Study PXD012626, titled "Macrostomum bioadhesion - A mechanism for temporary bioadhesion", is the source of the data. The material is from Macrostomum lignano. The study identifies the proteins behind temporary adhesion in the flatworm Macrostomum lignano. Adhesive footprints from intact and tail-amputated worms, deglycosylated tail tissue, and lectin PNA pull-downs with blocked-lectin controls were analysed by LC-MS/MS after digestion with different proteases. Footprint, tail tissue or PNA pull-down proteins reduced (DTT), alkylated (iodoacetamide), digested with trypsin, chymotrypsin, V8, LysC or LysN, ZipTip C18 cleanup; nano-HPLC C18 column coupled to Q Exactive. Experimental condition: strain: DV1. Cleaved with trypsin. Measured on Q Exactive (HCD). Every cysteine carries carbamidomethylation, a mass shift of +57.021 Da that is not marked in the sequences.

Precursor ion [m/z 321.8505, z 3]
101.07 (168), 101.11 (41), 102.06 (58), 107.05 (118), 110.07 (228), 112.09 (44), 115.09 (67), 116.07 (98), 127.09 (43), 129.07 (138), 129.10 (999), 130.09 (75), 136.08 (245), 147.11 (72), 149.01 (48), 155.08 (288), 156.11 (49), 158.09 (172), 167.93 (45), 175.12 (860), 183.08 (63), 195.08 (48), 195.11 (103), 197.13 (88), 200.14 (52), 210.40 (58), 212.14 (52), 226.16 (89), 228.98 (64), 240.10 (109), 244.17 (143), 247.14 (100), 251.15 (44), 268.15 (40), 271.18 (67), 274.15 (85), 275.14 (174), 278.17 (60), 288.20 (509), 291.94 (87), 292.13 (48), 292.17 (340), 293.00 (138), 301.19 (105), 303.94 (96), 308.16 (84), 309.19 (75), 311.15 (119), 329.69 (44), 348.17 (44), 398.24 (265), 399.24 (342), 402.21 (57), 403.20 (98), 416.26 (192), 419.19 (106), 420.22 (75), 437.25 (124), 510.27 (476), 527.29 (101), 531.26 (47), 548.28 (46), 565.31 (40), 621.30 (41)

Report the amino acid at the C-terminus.
Arginine (R).

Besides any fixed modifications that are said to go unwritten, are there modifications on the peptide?
No reportable modification.

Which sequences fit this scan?
KYQQQLR
ID confidence: 0.99
Alternatives: none

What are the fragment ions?
- 101.07: Imm-Q
- 101.11: a1
- 112.09: Imm-R-17
- 136.08: Imm-Y
- 158.09: y1-17
- 175.12: y1
- 271.18: y2-17
- 274.15: b2-18
- 275.14: b2-17
- 288.20: y2
- 292.17: b2
- 399.24: y3-17
- 402.21: b3-18
- 403.20: b3-17
- 416.26: y3
- 420.22: b3
- 527.29: y4-17
- 531.26: b4-17
- 548.28: b4

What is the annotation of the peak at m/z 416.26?
Peak m/z 416.26 -> y3: the last 3 residues (QLR), charge 1+.

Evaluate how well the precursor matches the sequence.
Error -0.1 ppm vs. calculated m/z 321.8505.

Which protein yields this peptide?
Paramyosin (A0A1I8JI03), residues 1671 to 1677; it is shared, with other genes numbering 9.